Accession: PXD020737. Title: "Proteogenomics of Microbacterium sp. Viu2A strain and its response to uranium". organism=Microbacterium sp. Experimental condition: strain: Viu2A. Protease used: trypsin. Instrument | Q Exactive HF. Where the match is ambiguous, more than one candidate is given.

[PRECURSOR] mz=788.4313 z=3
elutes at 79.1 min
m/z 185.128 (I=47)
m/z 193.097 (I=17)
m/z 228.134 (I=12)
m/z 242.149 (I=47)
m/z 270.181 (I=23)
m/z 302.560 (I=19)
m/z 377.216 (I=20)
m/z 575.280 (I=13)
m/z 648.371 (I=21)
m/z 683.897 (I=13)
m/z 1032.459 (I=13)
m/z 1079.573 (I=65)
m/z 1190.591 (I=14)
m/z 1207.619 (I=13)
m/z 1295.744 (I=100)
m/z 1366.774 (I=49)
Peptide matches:
1. ALGYTNITYAPAGQVIQRGELK [60%]
Precursor neutral mass: 2362.272 Da
Identified fragments: 1295.74 (y12+) | 1366.77 (y13+) | 242.15 (b3+) | 185.13 (b2+) | 648.37 (y12++) | 683.90 (y13++) | 228.13 (int(NI))